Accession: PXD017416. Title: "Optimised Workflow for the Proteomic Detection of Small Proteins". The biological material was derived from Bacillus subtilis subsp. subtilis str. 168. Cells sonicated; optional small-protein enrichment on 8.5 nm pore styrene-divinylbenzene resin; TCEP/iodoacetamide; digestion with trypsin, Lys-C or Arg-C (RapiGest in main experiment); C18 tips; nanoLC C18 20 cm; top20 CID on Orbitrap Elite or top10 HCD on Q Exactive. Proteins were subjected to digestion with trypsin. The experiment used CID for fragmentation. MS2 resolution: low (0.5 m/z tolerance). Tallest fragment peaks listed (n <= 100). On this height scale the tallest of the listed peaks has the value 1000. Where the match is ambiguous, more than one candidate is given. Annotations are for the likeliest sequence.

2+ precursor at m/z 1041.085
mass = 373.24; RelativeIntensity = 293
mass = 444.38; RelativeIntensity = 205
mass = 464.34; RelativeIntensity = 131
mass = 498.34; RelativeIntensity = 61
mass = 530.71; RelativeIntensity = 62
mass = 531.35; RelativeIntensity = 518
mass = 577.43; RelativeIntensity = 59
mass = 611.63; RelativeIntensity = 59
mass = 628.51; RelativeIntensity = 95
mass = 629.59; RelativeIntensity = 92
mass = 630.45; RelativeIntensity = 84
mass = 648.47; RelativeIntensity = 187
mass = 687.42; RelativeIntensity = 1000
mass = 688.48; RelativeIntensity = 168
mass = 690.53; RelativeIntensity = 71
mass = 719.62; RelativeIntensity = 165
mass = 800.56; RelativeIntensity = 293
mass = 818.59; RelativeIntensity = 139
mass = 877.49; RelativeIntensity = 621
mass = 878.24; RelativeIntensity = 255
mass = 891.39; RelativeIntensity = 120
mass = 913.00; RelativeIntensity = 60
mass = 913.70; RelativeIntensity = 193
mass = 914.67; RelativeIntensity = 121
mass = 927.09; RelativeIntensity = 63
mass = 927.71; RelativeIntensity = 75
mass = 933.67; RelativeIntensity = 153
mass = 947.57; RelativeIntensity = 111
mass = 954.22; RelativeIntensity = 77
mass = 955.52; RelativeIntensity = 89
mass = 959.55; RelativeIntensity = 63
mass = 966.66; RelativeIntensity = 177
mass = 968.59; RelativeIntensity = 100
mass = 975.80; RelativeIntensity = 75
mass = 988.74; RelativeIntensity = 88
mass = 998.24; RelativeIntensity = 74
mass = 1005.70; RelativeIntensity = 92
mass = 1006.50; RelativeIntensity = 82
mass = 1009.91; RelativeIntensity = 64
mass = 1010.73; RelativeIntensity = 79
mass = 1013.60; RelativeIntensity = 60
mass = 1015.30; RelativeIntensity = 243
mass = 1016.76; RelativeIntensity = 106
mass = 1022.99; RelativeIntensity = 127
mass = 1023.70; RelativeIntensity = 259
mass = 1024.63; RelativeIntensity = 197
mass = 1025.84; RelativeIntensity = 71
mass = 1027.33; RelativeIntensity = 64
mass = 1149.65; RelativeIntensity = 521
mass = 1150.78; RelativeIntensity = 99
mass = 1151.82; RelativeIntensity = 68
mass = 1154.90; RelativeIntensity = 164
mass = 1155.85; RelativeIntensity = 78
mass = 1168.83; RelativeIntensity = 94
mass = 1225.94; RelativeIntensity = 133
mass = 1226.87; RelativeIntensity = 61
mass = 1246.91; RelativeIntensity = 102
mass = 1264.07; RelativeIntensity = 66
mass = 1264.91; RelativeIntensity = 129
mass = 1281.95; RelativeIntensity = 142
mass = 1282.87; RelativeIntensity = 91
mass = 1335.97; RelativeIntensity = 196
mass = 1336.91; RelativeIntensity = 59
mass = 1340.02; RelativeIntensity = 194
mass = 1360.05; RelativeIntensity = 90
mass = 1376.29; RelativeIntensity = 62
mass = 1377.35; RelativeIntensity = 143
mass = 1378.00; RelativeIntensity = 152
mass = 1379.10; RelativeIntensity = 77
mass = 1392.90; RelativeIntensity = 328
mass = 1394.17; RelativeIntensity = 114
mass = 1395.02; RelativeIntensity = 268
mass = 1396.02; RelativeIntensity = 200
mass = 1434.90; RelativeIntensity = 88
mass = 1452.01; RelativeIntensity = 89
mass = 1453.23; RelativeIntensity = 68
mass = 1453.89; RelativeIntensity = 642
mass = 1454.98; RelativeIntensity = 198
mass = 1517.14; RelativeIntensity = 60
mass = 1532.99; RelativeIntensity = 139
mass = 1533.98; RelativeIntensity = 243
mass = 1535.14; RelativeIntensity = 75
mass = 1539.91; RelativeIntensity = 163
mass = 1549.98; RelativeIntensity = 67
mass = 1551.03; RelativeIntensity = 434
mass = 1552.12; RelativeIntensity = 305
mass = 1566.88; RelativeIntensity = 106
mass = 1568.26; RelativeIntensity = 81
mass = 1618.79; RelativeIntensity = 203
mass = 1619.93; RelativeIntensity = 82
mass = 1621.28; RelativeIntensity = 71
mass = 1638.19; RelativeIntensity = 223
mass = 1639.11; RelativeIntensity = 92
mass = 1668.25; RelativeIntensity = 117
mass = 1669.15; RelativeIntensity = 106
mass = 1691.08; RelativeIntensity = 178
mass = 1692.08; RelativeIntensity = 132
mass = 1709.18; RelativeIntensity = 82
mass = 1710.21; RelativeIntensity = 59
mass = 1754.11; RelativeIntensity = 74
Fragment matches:
373.24	y3 +PEK
444.38	y4 +A
531.35	y5 +S
687.42	y7 +GV
800.56	y8 +I
913.70	y9 +L
1154.90	y11 +LQ
1225.94	y12 +A
1340.02	y13 +N
1453.89	y14 +N
1566.88	y15 +L
1668.25	y16 +T
891.39	y17^2 +I
1005.70	y19^2 +TQ
628.51	b6
927.71	b9 +NNA
1168.83	b11 +LQ
1281.95	b12 +L
1395.02	b13 +I
1452.01	b14 +G
1551.03	b15 +V
1638.19	b16 +S
1709.18	b17 +A
1549.98	y15-17
498.34	b5-17
611.63	b6-17
1264.91	b12-17
1378.00	b13-17
1434.90	b14-17
1532.99	b15-18
1533.98	b15-17
1691.08	b17-18
1023.70	b10-17 or y10-18
688.48	y7 iso1
914.67	y9 iso1
1155.85	y11 iso1
1226.87	y12 iso1
1282.87	b12 iso1
1379.10	b13-17 iso1
1396.02	b13 iso1
1454.98	y14 iso1
1535.14	b15-17 iso1
1552.12	b15 iso1
1639.11	b16 iso1
1669.15	y16 iso1
1710.21	b17 iso1
Hits:
1) ATQITLNNALQLIGVSAPEK	99%
PTMs: none
Molecular formula: C91H157N25O30
Share of listed intensity explained: 56%
Cleavages seen: 15 of 19
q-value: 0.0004
Source protein: Arginine--tRNA ligase (argS, P46906)
Taxon: Bacillus subtilis
Residues the ladder does not order: T2-Q3, L10-Q11, P18-K20